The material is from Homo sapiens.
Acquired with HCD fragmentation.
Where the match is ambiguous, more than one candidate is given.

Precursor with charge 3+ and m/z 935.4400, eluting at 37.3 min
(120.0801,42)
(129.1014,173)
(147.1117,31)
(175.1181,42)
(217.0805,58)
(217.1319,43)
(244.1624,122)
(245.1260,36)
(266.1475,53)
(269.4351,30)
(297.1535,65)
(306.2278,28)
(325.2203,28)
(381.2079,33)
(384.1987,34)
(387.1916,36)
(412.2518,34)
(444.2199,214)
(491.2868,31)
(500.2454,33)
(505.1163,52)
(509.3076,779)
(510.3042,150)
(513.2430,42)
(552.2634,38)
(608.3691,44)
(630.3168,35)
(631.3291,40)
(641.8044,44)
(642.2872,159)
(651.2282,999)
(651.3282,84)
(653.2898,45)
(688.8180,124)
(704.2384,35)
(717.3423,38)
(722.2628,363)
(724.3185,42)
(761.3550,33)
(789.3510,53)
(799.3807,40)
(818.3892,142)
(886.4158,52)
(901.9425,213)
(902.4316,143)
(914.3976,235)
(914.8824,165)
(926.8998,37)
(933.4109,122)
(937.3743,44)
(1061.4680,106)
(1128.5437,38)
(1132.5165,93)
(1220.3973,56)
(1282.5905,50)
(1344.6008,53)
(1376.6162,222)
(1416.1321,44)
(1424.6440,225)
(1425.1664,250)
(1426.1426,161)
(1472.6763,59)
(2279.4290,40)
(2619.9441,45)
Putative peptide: (+43.01)-EPVKEESSELEQPFAQDTSSVGPDR
ID confidence: 90%
Precursor mass error: +7.0 ppm
Intensity explained: 21%
Ion assignments:
| m/z | ion |
|---|---|
| 175.1181 | y(1) |
| 387.1916 | y(3) |
| 444.2199 | y(4) |
| 630.3168 | y(6) |
| 717.3423 | y(7) |
| 818.3892 | y(8) |
| 933.4109 | y(9) |
| 1061.4680 | y(10) |
| 1132.5165 | y(11) |
| 1376.6162 | y(13) |
| 688.8180 | y(13)²⁺ |
| 1282.5905 | b(11)-H2O |
| 641.8044 | b(11)-H2O²⁺ |
| 642.2872 | b(11)-NH3²⁺ |
| 120.0801 | Imm-F |